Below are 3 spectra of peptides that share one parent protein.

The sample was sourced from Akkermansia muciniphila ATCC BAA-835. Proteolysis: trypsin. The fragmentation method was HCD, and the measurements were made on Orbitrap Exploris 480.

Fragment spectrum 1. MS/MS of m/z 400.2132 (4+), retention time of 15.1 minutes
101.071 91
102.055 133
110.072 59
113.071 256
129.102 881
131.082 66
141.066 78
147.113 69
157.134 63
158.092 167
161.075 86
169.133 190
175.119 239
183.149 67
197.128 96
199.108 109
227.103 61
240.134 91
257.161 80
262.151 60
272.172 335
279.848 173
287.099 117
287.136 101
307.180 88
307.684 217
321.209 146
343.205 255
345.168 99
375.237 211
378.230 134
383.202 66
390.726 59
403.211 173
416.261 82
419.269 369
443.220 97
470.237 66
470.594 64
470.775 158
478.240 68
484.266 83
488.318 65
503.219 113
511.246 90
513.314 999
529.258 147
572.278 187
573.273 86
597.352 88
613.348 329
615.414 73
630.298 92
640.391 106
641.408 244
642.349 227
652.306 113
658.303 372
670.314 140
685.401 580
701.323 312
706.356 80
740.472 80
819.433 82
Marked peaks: 102.06 -> imm. E, 158.09 -> y1-NH3, 161.08 -> a2, 175.12 -> y1, 257.16 -> y5++, 279.85 -> y8+++, 321.21 -> y6++, 345.17 -> b3, 416.26 -> y4, 419.27 -> y8++, 470.24 -> int(RPSE), 470.59 -> y13+++, 470.78 -> y9++, 511.25 -> b5-H2O, 513.31 -> y5, 529.26 -> b5, 630.30 -> a6, 641.41 -> y6, 658.30 -> b6, 740.47 -> y7
Leading candidate: GMRPSECPVKPGAIR
How sure: confident

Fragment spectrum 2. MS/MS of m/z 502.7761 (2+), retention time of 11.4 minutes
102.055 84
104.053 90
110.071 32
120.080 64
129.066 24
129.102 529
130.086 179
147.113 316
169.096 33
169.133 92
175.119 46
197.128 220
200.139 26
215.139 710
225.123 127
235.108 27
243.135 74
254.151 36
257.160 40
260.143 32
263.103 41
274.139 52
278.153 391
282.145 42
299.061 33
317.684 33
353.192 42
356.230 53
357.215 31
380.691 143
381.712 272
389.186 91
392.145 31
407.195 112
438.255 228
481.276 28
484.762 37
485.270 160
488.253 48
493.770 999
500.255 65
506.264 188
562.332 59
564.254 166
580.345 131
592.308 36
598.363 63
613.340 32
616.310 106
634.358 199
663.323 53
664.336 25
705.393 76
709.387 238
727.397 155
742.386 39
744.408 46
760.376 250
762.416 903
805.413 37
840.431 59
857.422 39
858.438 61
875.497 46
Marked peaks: 102.06 -> a1, 104.05 -> imm. M, 129.07 -> int(GA), 129.10 -> y1-H2O, 130.09 -> y1-NH3, 147.11 -> y1, 200.14 -> int(AK), 215.14 -> a2, 225.12 -> b2-H2O, 243.14 -> b2, 257.16 -> int(GAK), 260.14 -> y2-H2O, 278.15 -> y2, 282.15 -> b3-H2O, 317.68 -> y5++, 356.23 -> int(GAKV), 357.22 -> int(KVE), 381.71 -> y7++, 389.19 -> y3-H2O, 407.20 -> y3, 438.26 -> y8++, 481.28 -> b5-H2O, 488.25 -> y4-H2O, 493.77 -> precursor-H2O++, 506.26 -> y4, 580.35 -> b6-H2O, 634.36 -> y5, 705.39 -> y6, 709.39 -> b7-H2O, 727.40 -> b7, 744.41 -> y7-H2O, 762.42 -> y7, 840.43 -> b8-H2O, 858.44 -> b8, 875.50 -> y8
Leading candidate: ELGAKVEMK
How sure: confident

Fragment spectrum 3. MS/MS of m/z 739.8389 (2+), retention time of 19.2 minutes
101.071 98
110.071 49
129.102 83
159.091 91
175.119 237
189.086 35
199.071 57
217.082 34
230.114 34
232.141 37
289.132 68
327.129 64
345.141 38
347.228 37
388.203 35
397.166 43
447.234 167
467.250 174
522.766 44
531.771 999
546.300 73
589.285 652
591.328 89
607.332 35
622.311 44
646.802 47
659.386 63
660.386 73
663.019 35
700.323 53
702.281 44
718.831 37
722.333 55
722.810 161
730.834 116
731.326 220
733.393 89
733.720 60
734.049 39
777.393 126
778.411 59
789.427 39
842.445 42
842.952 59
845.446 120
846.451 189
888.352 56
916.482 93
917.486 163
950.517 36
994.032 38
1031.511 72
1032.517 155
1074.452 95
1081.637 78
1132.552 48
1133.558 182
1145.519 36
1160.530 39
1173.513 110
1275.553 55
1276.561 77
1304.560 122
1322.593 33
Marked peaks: 159.09 -> imm. W, 175.12 -> y1, 189.09 -> int(ES-CO), 199.07 -> int(ES-H2O), 217.08 -> int(ES), 289.13 -> y2-NH3, 388.20 -> y3-NH3, 467.25 -> y8++, 522.77 -> y9-H2O++, 531.77 -> y9++, 589.29 -> y10++, 591.33 -> y5, 646.80 -> y11++, 702.28 -> b5, 730.83 -> precursor-H2O++, 731.33 -> precursor-NH3++, 777.39 -> y7, 888.35 -> b7, 1074.45 -> b9, 1145.52 -> a10, 1160.53 -> y10-NH3, 1173.51 -> b10, 1275.55 -> y11-NH3, 1276.56 -> a11, 1304.56 -> b11
Leading candidate: WDDERGESVVMR
How sure: confident

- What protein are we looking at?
  Aspartyl/glutamyl-tRNA(Asn/Gln) amidotransferase subunit B (gatB, B2UMA7).

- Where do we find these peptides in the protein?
  ELGAKVEMK (218-226), WDDERGESVVMR (262-273), GMRPSECPVKPGAIR (369-383).

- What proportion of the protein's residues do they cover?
  Residues covered: 36; residues in the protein: 488; coverage: 7%.